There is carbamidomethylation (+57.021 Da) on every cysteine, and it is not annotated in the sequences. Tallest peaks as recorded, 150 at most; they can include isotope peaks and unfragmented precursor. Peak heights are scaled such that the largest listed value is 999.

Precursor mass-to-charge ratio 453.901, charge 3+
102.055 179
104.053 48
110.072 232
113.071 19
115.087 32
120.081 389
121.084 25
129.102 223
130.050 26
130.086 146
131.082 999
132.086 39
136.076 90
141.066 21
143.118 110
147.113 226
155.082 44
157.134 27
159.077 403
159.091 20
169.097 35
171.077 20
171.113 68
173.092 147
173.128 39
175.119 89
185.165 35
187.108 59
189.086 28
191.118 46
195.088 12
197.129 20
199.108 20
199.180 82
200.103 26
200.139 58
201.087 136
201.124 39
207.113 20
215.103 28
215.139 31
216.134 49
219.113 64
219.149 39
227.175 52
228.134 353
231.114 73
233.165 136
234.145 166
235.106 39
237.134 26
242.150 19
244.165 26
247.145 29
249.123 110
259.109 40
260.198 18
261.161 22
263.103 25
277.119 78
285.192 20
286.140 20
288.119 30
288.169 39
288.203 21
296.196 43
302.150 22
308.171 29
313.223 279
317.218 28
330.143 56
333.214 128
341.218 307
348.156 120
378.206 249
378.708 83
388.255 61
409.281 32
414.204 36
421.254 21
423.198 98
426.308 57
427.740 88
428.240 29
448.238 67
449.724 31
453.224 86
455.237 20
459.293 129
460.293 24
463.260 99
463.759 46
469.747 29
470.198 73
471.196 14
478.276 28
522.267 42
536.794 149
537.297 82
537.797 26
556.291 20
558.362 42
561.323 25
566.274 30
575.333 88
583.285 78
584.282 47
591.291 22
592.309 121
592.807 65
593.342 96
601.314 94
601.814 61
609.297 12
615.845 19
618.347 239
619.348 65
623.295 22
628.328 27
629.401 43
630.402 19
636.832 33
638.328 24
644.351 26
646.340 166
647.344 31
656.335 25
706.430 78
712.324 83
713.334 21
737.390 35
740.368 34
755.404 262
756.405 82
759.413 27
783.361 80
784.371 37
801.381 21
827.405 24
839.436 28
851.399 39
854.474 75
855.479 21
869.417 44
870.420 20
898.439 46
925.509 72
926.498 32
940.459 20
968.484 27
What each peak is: 147.113 [y1+]; 234.145 [y2+]; 333.214 [y3+]; 448.238 [y4+]; 561.323 [y5+]; 618.347 [y6+]; 755.404 [y7+]; 378.206 [y7++]; 854.474 [y8+]; 427.740 [y8++]; 925.509 [y9+]; 463.260 [y9++]; 536.794 [y10++]; 601.314 [y11++]; 636.832 [y12++]; 159.077 [b2+]; 288.119 [b3+]; 129.102 [y1-H2O+]; 130.086 [y1-NH3+]; 216.134 [y2-H2O+]; 737.390 [y7-H2O+]; 592.309 [y11-H2O++]; 141.066 [b2-H2O+]; 131.082 [a2+]; 143.118 [int. AV-CO]; 169.097 [int. VS-H2O]; 171.113 [int. AV]; 173.092 [int. AE-CO]; 187.108 [int. VS]; 191.118 [int. FA-CO]; 195.088 [int. HG]; 201.087 [int. AE]; 215.103 [int. DV]; 219.113 [int. FA]; 237.134 [int. VH]; 249.123 [int. EF-CO]; 259.109 [int. EF-H2O]; 277.119 [int. EF]; 286.140 [int. GID]; 308.171 [int. AVH]; 330.143 [int. AEF-H2O]; 348.156 [int. AEF]; 423.198 [int. HGID]; 455.237 [int. FAVH]; 102.055 [E immonium]; 110.072 [H immonium]; 120.081 [F immonium]; 121.084 [F immonium M+1]; 132.086 [a2+ M+1]; 378.708 [y7++ M+1]; 428.240 [y8++ M+1]; 463.759 [y9++ M+1]; 537.297 [y10++ M+1]; 537.797 [y10++ M+2]; 592.807 [y11-H2O++ M+1]; 601.814 [y11++ M+1]; 619.348 [y6+ M+1]; 756.405 [y7+ M+1]; 855.479 [y8+ M+1]
Call: SAEFAVHGIDVSK 0.99
Calculated mass: 1358.6830 Da
Bonds covered: 12 of 12
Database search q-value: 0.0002

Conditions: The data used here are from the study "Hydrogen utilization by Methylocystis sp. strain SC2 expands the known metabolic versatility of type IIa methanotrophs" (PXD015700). Derived from Methylocystis hydrogenophila. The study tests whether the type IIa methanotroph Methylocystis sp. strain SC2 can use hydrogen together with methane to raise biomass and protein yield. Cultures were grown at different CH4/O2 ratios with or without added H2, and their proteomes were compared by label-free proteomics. Sample details: strain: SC2; material: cells. enzyme=trypsin. The data come from Q Exactive.